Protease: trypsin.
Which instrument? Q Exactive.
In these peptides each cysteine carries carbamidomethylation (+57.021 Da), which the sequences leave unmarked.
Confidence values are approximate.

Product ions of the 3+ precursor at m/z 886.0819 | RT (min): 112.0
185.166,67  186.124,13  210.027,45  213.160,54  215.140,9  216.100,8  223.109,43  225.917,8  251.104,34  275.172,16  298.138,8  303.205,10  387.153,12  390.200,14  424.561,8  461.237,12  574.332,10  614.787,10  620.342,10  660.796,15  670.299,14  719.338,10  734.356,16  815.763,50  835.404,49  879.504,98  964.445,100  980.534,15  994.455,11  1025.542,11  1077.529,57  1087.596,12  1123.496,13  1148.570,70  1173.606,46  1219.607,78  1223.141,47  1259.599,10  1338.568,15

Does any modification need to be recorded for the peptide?
No, none.

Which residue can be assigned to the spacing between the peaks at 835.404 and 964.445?
The step is 129.041; glutamate (E) has residue mass 129.043 and matches it.

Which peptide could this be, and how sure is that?
1. SYAGKIDGDSESQVAAIETCIADGAK (very strong, 99%)

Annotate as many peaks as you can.
m/z 186.124: internal-GK
m/z 216.100: internal-SQ
m/z 223.109: a2
m/z 251.104: b2
m/z 275.172: y3
m/z 390.200: y4
m/z 461.237: y5
m/z 620.342: b6
m/z 660.796: b13-H2O^2
m/z 719.338: b14^2
m/z 734.356: y7
m/z 835.404: y8
m/z 964.445: y9
m/z 994.455: b10
m/z 1077.529: y10
m/z 1123.496: b11
m/z 1148.570: y11
m/z 1219.607: y12